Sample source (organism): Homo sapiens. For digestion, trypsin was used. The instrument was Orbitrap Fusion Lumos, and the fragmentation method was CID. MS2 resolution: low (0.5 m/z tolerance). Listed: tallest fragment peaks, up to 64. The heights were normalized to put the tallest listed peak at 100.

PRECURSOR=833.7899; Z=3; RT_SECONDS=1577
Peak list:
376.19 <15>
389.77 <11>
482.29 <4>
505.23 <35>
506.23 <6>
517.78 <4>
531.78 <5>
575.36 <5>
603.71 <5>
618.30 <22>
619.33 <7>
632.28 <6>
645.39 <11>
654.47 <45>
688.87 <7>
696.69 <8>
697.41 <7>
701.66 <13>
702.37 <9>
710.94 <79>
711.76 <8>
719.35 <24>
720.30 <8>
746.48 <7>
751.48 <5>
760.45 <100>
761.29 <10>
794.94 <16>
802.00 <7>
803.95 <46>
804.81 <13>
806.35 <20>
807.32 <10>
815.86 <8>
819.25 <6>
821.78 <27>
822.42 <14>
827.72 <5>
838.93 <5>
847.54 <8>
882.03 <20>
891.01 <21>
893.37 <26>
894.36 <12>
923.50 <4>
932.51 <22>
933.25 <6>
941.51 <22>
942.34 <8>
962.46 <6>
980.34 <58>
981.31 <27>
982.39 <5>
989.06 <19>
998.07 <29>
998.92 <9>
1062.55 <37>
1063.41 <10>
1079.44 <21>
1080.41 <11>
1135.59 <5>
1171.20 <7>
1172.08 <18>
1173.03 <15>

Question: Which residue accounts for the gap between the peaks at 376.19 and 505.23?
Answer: That is a gap of 129.04, so it matches glutamate (E) (residue mass 129.04).

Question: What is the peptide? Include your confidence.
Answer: {"(tmt)-YNRDANVSGTLVSSSTLEK(tmt)": "99%"}

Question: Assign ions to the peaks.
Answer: 760.45: b12++, 710.94: b11++, 980.34: y7, 803.95: b13++, 654.47: b10++, 1062.55: b18++ or b7, 505.23: y2, 998.07: b17++, 981.31: y7 M+1, 893.37: y6, 719.35: y4, 941.51: b16++, 932.51: b16-H2O++, 618.30: y3, 1079.44: y8, 891.01: b15++, 882.03: b15-H2O++, 806.35: y5, 989.06: b17-H2O++, 794.94: b13-H2O++, 376.19: y1, 894.36: y6 M+1, 389.77: b4++, 1080.41: y8 M+1, 807.32: y5 M+1, 702.37: y4-NH3 or b11-NH3++, 847.54: b14++, 720.30: y4 M+1, 619.33: y3 M+1, 962.46: y7-H2O, 506.23: y2 M+1, 531.78: b7++, 575.36: b8++, 603.71: b9++, 751.48: b12-H2O++, 827.72: prec-H2O+++, 482.29: b6++

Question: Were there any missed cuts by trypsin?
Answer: 1 left uncut: after R3.

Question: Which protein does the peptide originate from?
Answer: PRKC apoptosis WT1 regulator protein (PAWR, Q96IZ0), residues 252 to 270.

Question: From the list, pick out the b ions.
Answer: b4, b6, b7, b8, b9, b10, b11, b12, b13, b14, b15, b16 and b17.